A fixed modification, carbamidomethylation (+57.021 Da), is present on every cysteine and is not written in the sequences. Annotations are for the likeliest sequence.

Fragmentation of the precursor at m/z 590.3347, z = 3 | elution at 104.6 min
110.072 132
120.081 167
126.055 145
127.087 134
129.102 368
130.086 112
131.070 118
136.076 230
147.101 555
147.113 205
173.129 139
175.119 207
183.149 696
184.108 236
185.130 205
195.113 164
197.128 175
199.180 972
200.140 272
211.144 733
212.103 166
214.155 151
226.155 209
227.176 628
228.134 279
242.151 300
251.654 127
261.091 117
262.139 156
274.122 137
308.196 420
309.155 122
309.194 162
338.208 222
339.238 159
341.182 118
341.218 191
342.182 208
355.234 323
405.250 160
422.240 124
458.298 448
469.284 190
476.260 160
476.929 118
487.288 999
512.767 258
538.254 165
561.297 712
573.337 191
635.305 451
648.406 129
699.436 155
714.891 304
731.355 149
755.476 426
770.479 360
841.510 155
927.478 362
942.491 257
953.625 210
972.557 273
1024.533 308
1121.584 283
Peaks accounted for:
* 147.113 = y1 +K
* 262.139 = y2 +D
* 487.288 = y4 +PK
* 731.355 = y6 +ED
* 927.478 = y8 +PV
* 1024.533 = y9 +P
* 512.767 = y9++
* 1121.584 = y10 +P
* 561.297 = y10++
* 714.891 = y13++ +PPL
* 476.929 = y13+++
* 227.176 = b2 +LL
* 341.218 = b3 +N
* 648.406 = b6 +PPL
* 129.102 = y1-H2O
* 130.086 = y1-NH3
* 199.180 = a2
* 308.196 = internal PPL
* 309.155 = internal NPP
* 341.182 = internal DPK
* 405.250 = internal PPLP
* 422.240 = internal LNPP
* 538.254 = internal PPVED
* 635.305 = internal PPPVED
Best hit: LLNPPLPPPVEDPKDK, probability 0.99
Chemical formula: C82H133N19O24
Bond coverage: 9 of 15
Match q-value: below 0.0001
Source protein: Central apparatus associated protein C1a-18 (CHLRE_17g729850v5, Q45QX6)
Organism: Chlamydomonas reinhardtii
Observed mass: 1767.982 Da
Stretches of unproven order: P4-L6, P9-V10, E11-D12, P13-K14

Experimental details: The sample was prepared from Chlamydomonas reinhardtii. Sample details: strain: 21gr (CC-1690, mt+); genotype: wild type; material: cilia. Proteolysis was carried out with trypsin. Spectra from Q Exactive HF, fragmentation method HCD.